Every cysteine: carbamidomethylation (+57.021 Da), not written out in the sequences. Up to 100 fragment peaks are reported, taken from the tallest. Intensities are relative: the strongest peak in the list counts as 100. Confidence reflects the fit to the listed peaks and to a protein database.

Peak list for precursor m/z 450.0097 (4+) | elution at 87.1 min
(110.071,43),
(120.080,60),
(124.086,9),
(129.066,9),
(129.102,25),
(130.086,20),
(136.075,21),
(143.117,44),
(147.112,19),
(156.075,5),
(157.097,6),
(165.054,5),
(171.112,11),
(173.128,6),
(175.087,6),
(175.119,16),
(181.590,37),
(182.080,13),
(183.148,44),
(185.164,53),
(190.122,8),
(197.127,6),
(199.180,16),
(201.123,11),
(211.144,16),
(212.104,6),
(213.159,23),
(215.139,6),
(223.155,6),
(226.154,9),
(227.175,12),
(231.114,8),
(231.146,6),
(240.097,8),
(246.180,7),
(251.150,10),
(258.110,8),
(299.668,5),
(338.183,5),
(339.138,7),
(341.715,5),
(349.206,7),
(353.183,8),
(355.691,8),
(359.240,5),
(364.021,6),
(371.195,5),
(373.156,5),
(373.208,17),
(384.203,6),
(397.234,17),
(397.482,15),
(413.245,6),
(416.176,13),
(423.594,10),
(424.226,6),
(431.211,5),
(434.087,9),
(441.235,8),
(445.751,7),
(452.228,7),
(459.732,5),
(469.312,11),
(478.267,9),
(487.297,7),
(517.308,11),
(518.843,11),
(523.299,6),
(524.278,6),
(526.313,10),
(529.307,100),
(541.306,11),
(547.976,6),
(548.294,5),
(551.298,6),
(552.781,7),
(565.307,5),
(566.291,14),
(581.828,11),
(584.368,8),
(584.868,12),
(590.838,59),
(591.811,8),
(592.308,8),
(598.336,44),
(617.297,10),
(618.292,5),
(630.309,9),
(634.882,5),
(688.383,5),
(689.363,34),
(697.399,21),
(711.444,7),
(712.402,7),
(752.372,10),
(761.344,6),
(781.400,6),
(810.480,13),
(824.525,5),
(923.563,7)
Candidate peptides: {"KGDDITMVLILPKPEK": "90%"}
Modified residues: none
Monoisotopic mass: 1796.0118 Da
Matched intensity: 13%
Bond coverage: 9 of 15
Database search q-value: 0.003
Protein: Antithrombin-III (SERPINC1, P01008)
Location: 307-322
Protein's organism: Homo sapiens
Specificity: one end was not made by the enzyme
Residues whose order the peaks leave open: K1-D4, L11-K13, P14-E15
Annotation:
* 147.112 = y1
* 373.208 = y3
* 711.444 = y6
* 824.525 = y7
* 469.312 = y8(2+)
* 518.843 = y9(2+)
* 584.368 = y10(2+)
* 634.882 = y11(2+)
* 423.594 = y11(3+)
* 416.176 = b4
* 630.309 = b6
* 761.344 = b7
* 129.102 = y1-18
* 130.086 = y1-17
* 445.751 = prec-17(4+)

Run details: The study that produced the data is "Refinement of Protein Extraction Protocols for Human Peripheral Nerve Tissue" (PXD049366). The sample was sourced from Homo sapiens. Sample details: material: sural nerve tissue, fresh frozen; extract: RIPA buffer then 8 M urea, Bullet Blender; dose: 4700 µg tissue. Proteins were digested with trypsin. Acquisition: HCD on Orbitrap Eclipse.